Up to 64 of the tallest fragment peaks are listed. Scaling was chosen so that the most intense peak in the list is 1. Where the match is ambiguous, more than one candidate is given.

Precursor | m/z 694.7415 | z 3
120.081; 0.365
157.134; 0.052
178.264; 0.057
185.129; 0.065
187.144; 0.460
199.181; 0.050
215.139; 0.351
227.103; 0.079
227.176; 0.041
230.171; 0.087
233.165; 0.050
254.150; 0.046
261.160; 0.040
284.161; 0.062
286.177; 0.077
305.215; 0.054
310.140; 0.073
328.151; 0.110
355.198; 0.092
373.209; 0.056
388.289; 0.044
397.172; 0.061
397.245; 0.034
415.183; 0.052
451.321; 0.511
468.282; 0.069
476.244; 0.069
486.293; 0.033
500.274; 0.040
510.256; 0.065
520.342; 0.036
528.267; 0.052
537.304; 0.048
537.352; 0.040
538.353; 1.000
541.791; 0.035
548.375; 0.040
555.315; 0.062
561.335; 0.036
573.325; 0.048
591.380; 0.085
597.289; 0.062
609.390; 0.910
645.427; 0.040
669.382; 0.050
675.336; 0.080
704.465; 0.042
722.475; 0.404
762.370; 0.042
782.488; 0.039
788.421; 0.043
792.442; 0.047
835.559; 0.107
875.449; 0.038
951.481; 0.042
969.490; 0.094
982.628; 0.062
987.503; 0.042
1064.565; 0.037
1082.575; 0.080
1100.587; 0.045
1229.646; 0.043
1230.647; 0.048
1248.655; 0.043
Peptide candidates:
1. TLASLSPETSLFIIASK[TMTpro] (99%)
Calculated mass: 2081.1945 Da | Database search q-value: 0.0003 | Precursor neutral mass: 2081.203 Da
What each peak is: imm F 120.08 | internal LA-CO 157.13 | internal LA 185.13 | a2 187.14 | internal II-CO 199.18 | b2 215.14 | internal PE 227.10 | internal II 227.18 | internal LF-CO 233.17 | internal LF 261.16 | b3 286.18 | whole tag 305.22 | internal PET-H2O 310.14 | internal PET 328.15 | b4-H2O 355.20 | b4 373.21 | internal SPET 415.18 | y1 451.32 | b5-H2O 468.28 | b5 486.29 | y2-H2O 520.34 | internal PETSL 528.27 | y2 538.35 | b6-H2O 555.32 | b6 573.33 | y3-H2O 591.38 | y3 609.39 | internal PETSLF 675.34 | y4-H2O 704.47 | y4 722.48 | y5 835.56 | b10-H2O 969.49 | y6 982.63 | b10 987.50 | b11-H2O 1082.58 | b11 1100.59 | b12-H2O 1229.65 | b12-H2O isotope 1230.65

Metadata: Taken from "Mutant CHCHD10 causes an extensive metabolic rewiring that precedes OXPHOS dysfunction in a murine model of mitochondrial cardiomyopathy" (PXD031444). The analysed material came from Mus musculus. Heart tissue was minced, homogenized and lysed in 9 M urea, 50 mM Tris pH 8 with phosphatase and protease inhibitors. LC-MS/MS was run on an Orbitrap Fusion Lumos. Sample conditions: material: heart. The sample was digested using trypsin. Spectra were recorded on Orbitrap Fusion Lumos using HCD fragmentation.